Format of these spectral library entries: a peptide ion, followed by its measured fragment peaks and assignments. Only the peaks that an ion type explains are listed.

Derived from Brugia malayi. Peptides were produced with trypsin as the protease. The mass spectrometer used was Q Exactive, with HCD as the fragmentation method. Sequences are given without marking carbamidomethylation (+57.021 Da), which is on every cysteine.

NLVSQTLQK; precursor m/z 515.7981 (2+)
'101.071','125' immonium Q
'129.102','273' y1-H2O+
'130.086','116' y1-NH3+
'147.112','140' y1+
'185.164','98' int LV-CO
'187.107','31' int VS
'187.143','115' int TL-CO
'197.128','35' int TL-H2O
'200.139','999' a2+
'212.102','47' int QT-H2O
'213.159','45' int LV
'215.138','75' int TL
'216.097','138' int SQ
'228.133','301' b2+
'230.113','29' int QT
'242.149','43' int LQ
'257.160','153' y2-H2O+
'258.144','274' y2-NH3+
'275.170','130' y2+
'299.134','116' int SQT-H2O
'310.175','42' b3-NH3+
'317.144','94' int SQT
'327.201','142' b3+
'388.253','64' y3+
'489.301','83' y4+
'600.334','29' y5-NH3+
'617.359','36' y5+
'704.390','497' y6+
'803.458','521' y7+
Certainty: 99%